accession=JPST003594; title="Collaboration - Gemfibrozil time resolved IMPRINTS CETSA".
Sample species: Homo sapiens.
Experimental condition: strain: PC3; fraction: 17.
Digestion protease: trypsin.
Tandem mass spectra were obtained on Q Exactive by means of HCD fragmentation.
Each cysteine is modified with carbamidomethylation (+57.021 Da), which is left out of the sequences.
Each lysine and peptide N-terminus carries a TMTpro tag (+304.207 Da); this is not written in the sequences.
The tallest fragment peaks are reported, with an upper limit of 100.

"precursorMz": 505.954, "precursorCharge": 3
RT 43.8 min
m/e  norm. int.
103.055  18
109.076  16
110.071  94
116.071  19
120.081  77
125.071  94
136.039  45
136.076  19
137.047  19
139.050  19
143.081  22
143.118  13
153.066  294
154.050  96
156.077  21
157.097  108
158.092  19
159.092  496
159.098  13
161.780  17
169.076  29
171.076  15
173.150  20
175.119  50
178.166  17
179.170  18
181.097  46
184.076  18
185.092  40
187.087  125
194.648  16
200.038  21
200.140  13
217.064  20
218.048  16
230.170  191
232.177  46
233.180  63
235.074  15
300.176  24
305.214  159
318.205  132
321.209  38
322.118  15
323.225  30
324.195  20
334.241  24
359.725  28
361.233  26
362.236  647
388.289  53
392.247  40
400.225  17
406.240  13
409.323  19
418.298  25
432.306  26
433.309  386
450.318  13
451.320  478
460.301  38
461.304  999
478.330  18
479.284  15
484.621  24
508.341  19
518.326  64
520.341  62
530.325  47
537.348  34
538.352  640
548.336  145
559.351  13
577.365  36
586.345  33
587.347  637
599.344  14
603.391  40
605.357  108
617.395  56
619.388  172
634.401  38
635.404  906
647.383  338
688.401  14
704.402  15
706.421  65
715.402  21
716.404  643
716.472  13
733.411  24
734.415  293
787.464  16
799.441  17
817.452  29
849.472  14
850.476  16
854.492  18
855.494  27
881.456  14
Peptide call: GVWSM(ox)PSK
Chance of being right: 99%
Theoretical neutral mass: 1514.8412 Da | Matched intensity: 66% | Protein: Palmitoyl-protein thioesterase ABHD10, mitochondrial (ABHD10, Q9NUJ1) | Position in protein: 201-208
What each peak is:
461.304: b2
635.404: y3
362.236: b1
716.404: b4-H2O
538.352: y2
159.092: immonium W
451.320: y1
433.309: a2
647.383: b3
734.415: b4
619.388: a3
305.214: cleaved tag
318.205: y3++
157.097: int. PS-CO
706.421: a4
520.341: y2-H2O
617.395: y3-H2O
185.092: int. PS
817.452: b5-CH4SO
484.621: precursor-CH4SO+++
334.241: a1
217.064: int. SM(ox)-H2O
235.074: int. SM(ox)
881.456: b5